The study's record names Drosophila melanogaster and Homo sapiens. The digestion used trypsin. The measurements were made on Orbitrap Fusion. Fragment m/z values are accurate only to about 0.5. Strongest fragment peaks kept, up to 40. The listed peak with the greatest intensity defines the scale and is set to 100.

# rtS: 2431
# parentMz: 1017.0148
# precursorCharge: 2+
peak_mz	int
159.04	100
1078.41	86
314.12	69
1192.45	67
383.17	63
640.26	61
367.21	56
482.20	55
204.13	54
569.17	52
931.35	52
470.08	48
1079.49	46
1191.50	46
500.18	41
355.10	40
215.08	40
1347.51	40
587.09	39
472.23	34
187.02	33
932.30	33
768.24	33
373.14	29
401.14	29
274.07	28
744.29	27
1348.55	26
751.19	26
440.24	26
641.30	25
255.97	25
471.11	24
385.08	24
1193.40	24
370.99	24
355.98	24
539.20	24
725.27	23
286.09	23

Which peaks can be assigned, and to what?
204.13 -> y2 +GK, 367.21 -> y3 +Y, 640.26 -> y5 +C[Carbamidomethyl]L, 768.24 -> y6 +Q, 931.35 -> y7 +Y, 1078.41 -> y8 +F, 1191.50 -> y9 +I, 1347.51 -> y11 +GV, 215.08 -> b2 +VD, 314.12 -> b3 +V, 500.18 -> b4 +W, 587.09 -> b5 +S, 751.19 -> y6-NH3, 482.20 -> b4-H2O, 569.17 -> b5-H2O, 725.27 -> b7-H2O, 187.02 -> a2, 286.09 -> a3, 472.23 -> a4, 159.04 -> Imm-W, 641.30 -> y5 iso1, 932.30 -> y7 iso1, 1079.49 -> y8 iso1, 1348.55 -> y11 iso1

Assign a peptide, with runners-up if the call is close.
  VDVWSVGVIFYQC[Carbamidomethyl]LYGK, probability 0.99

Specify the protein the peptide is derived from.
non-specific serine/threonine protein kinase (Tlk, B7Z126, Drosophila melanogaster), residues 1350 to 1366 (shared; other genes: 3).

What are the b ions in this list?
b2, b3, b4 and b5.